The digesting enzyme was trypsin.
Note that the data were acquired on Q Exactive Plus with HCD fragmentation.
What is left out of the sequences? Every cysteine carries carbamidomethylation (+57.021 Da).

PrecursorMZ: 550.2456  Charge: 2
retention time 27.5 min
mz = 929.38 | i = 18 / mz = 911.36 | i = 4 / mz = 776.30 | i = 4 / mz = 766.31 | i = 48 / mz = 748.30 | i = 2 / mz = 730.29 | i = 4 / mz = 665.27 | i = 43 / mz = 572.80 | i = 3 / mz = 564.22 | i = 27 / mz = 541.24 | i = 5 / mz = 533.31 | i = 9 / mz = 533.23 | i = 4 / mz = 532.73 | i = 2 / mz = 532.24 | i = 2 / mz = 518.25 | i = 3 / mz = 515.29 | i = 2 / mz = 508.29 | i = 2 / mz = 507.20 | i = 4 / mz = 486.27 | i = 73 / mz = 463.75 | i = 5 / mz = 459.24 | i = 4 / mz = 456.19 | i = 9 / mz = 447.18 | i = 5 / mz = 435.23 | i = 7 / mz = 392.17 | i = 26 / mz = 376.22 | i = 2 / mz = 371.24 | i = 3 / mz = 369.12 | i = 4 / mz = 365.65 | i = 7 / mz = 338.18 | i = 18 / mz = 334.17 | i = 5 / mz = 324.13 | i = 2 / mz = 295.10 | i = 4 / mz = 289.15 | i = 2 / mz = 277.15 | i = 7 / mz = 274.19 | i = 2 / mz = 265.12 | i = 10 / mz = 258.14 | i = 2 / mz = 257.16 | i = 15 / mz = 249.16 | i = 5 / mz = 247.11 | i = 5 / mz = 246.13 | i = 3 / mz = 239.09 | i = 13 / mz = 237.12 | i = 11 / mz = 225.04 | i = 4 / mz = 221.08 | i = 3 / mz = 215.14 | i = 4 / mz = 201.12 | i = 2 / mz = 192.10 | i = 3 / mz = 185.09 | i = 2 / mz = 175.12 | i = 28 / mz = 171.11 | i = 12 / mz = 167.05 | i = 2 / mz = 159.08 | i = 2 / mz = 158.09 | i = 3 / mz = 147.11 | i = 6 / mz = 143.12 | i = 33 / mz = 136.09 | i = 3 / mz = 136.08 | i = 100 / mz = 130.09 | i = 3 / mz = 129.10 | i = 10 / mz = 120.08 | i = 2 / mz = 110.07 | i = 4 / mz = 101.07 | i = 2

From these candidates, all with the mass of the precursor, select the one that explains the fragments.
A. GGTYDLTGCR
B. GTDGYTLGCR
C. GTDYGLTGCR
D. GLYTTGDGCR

Answer D: GLYTTGDGCR. Matched b and y ions per candidate: 2 for A, 3 for B, 3 for C and 9 for D.

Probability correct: 99%
Labelled peaks:
136.08 → immonium Y
143.12 → a2
158.09 → y1-NH3
159.08 → int. TG
171.11 → b2
175.12 → y1
237.12 → int. YT-CO
247.11 → int. YT-H2O
249.16 → int. LY-CO
265.12 → int. YT
277.15 → int. LY
324.13 → y6-H2O(2+)
334.17 → b3
392.17 → y3
456.19 → y8-H2O(2+)
507.20 → y4
518.25 → b5-H2O
541.24 → precursor-H2O(2+)
564.22 → y5
665.27 → y6
748.30 → y7-H2O
766.31 → y7
911.36 → y8-H2O
929.38 → y8